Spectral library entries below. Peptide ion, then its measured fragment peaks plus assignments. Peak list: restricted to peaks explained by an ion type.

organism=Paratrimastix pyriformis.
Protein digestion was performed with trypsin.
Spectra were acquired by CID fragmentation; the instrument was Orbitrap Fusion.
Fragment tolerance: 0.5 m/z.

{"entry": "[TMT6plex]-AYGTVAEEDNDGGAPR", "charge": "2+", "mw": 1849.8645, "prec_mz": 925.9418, "peaks": {"273.20": [4, "a1"],"301.29": [11, "b1"],"436.25": [6, "a2"],"457.25": [100, "y5"],"458.20": [7, "y5 iso1"],"464.31": [15, "b2"],"521.30": [10, "b3"],"594.32": [5, "a4"],"604.30": [4, "b4-H2O"],"622.24": [22, "b4"],"623.32": [2, "b4 iso1"],"686.31": [66, "y7"],"687.32": [5, "y7 iso1"],"693.38": [6, "a5"],"703.33": [7, "b5-H2O"],"721.47": [29, "b5"],"792.51": [26, "b6"],"801.31": [15, "y8"],"893.50": [6, "a7"],"912.39": [4, "y9-H2O"],"917.07": [42, "precursor-H2O++"],"1041.45": [2, "y10-H2O"],"1050.63": [17, "b8"],"1059.47": [13, "y10"],"1130.50": [32, "y11"],"1131.50": [10, "y11 iso1"],"1147.62": [3, "b9-H2O"],"1165.62": [66, "b9"],"1166.66": [10, "b9 iso1"],"1279.74": [4, "b10"],"1330.70": [9, "y13"],"1376.70": [5, "b11-H2O"],"1387.73": [25, "y14"],"1394.66": [89, "b11"],"1395.58": [14, "b11 iso1"],"1451.77": [3, "b12"],"1508.83": [6, "b13"],"1550.76": [26, "y15"],"1561.77": [2, "b14-H2O"],"1579.81": [16, "b14"],"1580.74": [3, "b14 iso1"],"1676.84": [2, "b15"]}}
Estimated confidence: secure, 99%

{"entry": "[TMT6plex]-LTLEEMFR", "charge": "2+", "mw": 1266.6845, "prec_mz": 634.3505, "peaks": {"305.24": [15, "y2-NH3"],"315.29": [10, "a1"],"322.20": [4, "y2"],"343.32": [22, "b1"],"436.17": [6, "y3-NH3"],"444.30": [14, "b2"],"453.22": [66, "y3"],"529.37": [4, "a3"],"539.44": [4, "b3-H2O"],"557.38": [22, "b3"],"582.22": [57, "y4"],"625.42": [50, "precursor-H2O++"],"686.37": [64, "b4"],"687.39": [5, "b4 iso1"],"711.19": [17, "y5"],"787.44": [11, "a5"],"815.44": [100, "b5"],"816.56": [4, "b5 iso1"],"824.36": [16, "y6"],"918.51": [4, "a6"],"925.50": [73, "y7"],"928.54": [4, "b6-H2O"],"946.61": [70, "b6"]}}
Estimated confidence: secure, 99%